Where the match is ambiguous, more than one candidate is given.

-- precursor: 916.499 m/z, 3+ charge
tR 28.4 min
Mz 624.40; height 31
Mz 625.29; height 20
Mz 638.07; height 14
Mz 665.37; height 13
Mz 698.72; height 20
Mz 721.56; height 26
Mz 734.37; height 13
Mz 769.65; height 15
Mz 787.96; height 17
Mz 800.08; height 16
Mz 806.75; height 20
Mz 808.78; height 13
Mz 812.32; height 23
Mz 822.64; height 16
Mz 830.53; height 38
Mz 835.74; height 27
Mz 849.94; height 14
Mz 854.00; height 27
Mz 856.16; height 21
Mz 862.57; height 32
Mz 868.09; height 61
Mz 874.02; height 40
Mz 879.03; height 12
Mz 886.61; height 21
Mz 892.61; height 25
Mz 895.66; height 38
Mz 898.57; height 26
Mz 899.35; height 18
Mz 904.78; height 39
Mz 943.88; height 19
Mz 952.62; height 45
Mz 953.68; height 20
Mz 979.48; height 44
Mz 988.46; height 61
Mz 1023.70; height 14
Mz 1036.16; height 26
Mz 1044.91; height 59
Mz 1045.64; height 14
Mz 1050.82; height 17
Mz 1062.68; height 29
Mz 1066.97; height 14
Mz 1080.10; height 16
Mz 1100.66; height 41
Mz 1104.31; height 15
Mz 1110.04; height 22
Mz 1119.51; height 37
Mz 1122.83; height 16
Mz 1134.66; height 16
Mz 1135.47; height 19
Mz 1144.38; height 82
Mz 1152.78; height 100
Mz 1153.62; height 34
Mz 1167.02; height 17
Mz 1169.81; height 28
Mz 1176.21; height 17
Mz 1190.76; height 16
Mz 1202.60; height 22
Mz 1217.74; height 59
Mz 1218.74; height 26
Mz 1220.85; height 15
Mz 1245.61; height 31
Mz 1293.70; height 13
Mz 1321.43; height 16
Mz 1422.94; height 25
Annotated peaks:
624.40  y5
835.74  y23³⁺ or y15-H2O²⁺
862.57  y7-H2O
874.02  y24³⁺
952.62  y17²⁺
979.48  y8
988.46  y18²⁺
1044.91  y19²⁺
1050.82  y9
1062.68  b21²⁺
1119.51  b22²⁺
1152.78  y21²⁺
1176.21  b23²⁺
1202.60  y22²⁺ or y11-H2O
1220.85  y11
1422.94  y13
Matches:
* AGDTVSEIADTHKTTVAAVQKLNHLK - 99%
PTMs: none | Calculated monoisotopic mass: 2746.4614 Da | Matched intensity: 35% | From protein: Extracellular transglycosylase, with LysM peptidoglycan binding domain (lp_2847, F9URU9) | Protein's organism: Lactiplantibacillus plantarum | Observed mass: 2746.475 Da | Stretches of unproven order: A1-G2, D3-V5, S6-E7, D10-K13, V16-A17, V19-K21, H24-K26

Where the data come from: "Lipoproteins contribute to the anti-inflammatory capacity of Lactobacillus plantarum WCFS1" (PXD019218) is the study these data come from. Sample species: Lactiplantibacillus plantarum WCFS1. Protein digestion was performed with trypsin. Instrument and fragmentation method: LTQ Orbitrap, CID. Fragment tolerance: 0.5 m/z.